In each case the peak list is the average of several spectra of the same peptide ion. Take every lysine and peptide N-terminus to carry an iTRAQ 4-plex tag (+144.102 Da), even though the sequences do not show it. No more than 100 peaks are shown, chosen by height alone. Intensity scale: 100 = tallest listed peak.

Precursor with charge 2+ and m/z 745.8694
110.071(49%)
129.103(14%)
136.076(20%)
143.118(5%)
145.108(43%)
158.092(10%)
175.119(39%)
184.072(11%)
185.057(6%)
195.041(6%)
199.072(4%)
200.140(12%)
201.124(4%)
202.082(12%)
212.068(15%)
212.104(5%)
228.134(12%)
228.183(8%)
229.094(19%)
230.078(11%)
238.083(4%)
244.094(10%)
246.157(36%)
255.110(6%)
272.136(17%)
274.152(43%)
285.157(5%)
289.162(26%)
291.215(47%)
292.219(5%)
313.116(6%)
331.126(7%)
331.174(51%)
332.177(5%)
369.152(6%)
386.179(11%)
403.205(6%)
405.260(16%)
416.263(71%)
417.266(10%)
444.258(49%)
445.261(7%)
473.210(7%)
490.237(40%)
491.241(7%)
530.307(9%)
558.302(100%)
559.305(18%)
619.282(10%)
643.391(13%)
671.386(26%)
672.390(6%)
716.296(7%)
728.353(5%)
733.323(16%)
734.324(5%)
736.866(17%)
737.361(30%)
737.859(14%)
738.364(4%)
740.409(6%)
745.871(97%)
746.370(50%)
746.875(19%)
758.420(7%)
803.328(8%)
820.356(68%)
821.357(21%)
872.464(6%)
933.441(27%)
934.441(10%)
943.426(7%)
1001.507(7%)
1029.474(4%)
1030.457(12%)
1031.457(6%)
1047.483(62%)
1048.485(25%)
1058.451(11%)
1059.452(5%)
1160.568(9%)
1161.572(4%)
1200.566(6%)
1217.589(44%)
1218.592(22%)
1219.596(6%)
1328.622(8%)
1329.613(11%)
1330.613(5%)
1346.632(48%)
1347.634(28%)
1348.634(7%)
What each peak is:
175.119  y1
289.162  y2
403.205  y3
490.237  y4
619.282  y5
733.323  y6
820.356  y7
933.441  y8
1047.483  y9
1160.568  y10
1217.589  y11
274.152  b1
331.174  b2
444.258  b3
558.302  b4
671.386  b5
758.420  b6
872.464  b7
1001.507  b8
158.092  y1-NH3
272.136  y2-NH3
386.179  y3-NH3
473.210  y4-NH3
716.296  y6-NH3
803.328  y7-NH3
1029.474  y9-H2O
1030.457  y9-NH3
1200.566  y11-NH3
740.409  b6-H2O
246.157  a1
416.263  a3
530.307  a4
643.391  a5
736.866  p-H2O++
737.361  p-NH3++
745.871  p++
184.072  internal SN-H2O
200.140  internal IN-CO
201.124  internal IS
202.082  internal SN
228.134  internal IN
229.094  internal NN
244.094  internal NE
285.157  internal GIN
313.116  internal SNE-H2O
331.126  internal SNE
145.108  cleaved tag
332.177  b2 13C
417.266  a3 13C
445.261  b3 13C
491.241  y4 13C
559.305  b4 13C
672.390  b5 13C
734.324  y6 13C
737.859  p-NH3++ 13C
738.364  p-NH3++ 13C2
746.370  p++ 13C
746.875  p++ 13C2
821.357  y7 13C
934.441  y8 13C
1031.457  y9-NH3 13C
1048.485  y9 13C
1161.572  y10 13C
1218.592  y11 13C
1219.596  y11 13C2
Possible peptides:
1. EGINISNESNNR [99%]
Molecular formula: C56[13C]3H99N20[15N]O24
Backbone bonds with an ion: 11 of 11

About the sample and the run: Sample from Plasmodium falciparum. Fragmentation: HCD.